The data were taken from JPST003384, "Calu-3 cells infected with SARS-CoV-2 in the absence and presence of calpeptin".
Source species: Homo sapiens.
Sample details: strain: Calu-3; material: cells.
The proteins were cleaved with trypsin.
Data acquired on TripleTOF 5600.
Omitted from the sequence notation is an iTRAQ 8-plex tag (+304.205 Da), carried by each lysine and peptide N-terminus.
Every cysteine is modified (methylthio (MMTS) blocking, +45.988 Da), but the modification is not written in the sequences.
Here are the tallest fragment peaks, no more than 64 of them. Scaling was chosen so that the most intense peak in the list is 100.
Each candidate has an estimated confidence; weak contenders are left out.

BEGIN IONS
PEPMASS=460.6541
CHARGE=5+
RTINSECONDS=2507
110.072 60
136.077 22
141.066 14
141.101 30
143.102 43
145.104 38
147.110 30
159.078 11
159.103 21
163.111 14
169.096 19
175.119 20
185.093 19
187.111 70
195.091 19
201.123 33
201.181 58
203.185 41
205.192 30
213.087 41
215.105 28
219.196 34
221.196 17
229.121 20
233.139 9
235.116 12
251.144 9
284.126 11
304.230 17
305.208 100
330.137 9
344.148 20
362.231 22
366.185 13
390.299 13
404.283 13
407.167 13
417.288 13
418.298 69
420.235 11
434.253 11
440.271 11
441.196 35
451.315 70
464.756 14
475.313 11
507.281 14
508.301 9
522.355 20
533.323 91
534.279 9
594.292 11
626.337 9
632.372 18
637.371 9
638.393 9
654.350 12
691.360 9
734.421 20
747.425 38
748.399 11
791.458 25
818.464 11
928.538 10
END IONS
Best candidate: IDVDAPDIDIHGPDAK
P(correct): 99%
Precursor error: +1.0 ppm
Bond coverage: 10 of 15
Source protein: Neuroblast differentiation-associated protein AHNAK (AHNAK, Q09666)
Position in protein: 3260-3275
Measured neutral mass: 2298.234 Da
Ion assignments: 110.072 imm H, 284.126 internal DAP, 390.299 a1, 407.167 internal HGPD, 418.298 b1, 441.196 internal PDID, 451.315 y1, 464.756 y6++, 522.355 y2, 533.323 b2, 637.371 y3, 734.421 y4, 747.425 b4, 791.458 y5, 818.464 b5